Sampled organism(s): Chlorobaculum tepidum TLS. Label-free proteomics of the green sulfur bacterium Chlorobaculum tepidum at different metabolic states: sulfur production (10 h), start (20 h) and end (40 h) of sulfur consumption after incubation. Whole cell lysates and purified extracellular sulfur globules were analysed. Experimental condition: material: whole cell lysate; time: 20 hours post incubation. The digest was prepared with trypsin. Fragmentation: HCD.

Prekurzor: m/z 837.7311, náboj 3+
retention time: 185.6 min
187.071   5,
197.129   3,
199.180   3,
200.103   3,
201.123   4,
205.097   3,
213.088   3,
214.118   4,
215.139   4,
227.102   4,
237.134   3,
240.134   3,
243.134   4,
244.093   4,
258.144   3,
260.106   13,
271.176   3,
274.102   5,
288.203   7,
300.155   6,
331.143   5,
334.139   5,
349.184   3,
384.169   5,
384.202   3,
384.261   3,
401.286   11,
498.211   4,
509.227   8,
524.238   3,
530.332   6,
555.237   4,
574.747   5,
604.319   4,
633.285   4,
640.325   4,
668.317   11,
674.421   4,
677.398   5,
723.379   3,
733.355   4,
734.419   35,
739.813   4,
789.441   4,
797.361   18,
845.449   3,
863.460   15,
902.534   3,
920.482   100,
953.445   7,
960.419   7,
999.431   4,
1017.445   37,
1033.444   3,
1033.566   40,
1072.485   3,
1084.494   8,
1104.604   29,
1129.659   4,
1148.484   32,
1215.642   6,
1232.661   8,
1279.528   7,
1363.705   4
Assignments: y2 +LR 288.203; y3 +L 401.286; y4 +E 530.332; y5 +F 677.398; y6 +G 734.419; y7 +E 863.460; y8 +G 920.482; y9 +I 1033.566; y10 +A 1104.604; y11 +Q 1232.661; y12 +M 1363.705; b3 +M[Oxidation]VH 384.169; b4 +N 498.211; b5 +G 555.237; b6 +I 668.317; b7 +E 797.361; b8 +Y 960.419; b9 +G 1017.445; b9(2+) 509.227; b10 +M 1148.484; b10(2+) 574.747; b11 +M 1279.528; b13(2+) +QA 739.813; y2-NH3 271.176; y3-NH3 384.261; y7-H2O 845.449; y11-NH3 1215.642; b6-CH4SO 604.319; b9-CH4SO 953.445; b9-H2O 999.431; b10-CH4SO 1084.494; a6 640.325; internal-GE 187.071; internal-QA 200.103; internal-GF 205.097; internal-IE-CO 215.139; internal-VH 237.134; internal-IE 243.134; internal-GEG 244.093; internal-MQ 260.106; internal-GIE 300.155; internal-MQA 331.143; internal-EGF 334.139
Candidate: M[Oxidation]VHNGIEYGMMQAIGEGFELLR (prob. 99%)
PTMs: oxidation on M1; Monoisotopic mass: 2510.1756 Da; Matched intensity: 87%; Bond coverage: 18 of 21; Neutral mass: 2510.171 Da